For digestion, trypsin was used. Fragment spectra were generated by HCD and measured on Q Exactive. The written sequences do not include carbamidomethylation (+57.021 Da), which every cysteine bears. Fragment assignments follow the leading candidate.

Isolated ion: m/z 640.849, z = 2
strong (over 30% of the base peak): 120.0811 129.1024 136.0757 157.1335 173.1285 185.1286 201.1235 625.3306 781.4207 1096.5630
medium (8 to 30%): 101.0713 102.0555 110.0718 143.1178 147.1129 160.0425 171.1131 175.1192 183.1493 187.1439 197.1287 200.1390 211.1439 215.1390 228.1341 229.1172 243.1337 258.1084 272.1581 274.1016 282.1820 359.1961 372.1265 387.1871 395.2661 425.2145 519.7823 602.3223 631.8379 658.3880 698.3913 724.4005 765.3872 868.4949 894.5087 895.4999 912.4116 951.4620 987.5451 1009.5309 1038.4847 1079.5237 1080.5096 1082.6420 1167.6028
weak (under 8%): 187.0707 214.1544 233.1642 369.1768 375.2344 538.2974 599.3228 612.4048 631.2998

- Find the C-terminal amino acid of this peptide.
  Arginine (R).

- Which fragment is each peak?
  175.12 (y1), 425.21 (y3), 538.30 (y4), 625.33 (y5), 724.40 (y6), 781.42 (y7), 894.51 (y8), 1009.53 (y9), 1096.56 (y10), 1167.60 (y11), 185.13 (b2), 272.16 (b3), 387.19 (b4), 369.18 (b4-H2O), 157.13 (a2), 631.84 (precursor-H2O(2+)), 143.12 (int. LG-CO), 171.11 (int. LG), 173.13 (int. SL-CO), 201.12 (int. SL), 229.12 (int. DL), 274.10 (int. ASD), 136.08 (immonium Y)

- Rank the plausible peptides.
  IASDLGVSLYSR (99%)

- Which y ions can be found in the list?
  y1, y3, y4, y5, y6, y7, y8, y9, y10 and y11.

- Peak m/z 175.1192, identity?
  m/z 175.1192: y1, the last residue (R), charge 1+.

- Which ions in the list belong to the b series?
  b2, b3 and b4.

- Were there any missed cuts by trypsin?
  Missed cleavages: none.